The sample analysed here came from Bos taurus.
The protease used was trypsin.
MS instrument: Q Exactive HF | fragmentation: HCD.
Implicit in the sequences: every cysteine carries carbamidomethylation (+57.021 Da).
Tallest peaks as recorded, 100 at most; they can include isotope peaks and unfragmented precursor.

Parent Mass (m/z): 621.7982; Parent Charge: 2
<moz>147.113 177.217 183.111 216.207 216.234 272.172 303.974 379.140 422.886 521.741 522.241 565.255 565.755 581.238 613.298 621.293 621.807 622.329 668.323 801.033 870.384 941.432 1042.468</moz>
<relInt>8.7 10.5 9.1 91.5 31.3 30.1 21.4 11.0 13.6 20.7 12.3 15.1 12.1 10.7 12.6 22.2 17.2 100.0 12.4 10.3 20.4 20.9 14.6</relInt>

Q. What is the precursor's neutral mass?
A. The calculation (m/z − 1.00728) × 2 returns 1241.582 Da.

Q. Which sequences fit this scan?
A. LSTASDCHVPR - very high

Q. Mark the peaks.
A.
m/z 272.172: y2
m/z 941.432: y8
m/z 521.741: y9^2
m/z 870.384: y7
m/z 565.255: y10^2
m/z 1042.468: y9
m/z 668.323: y5
m/z 522.241: y9^2 13C
m/z 565.755: y10^2 13C
m/z 183.111: b2-H2O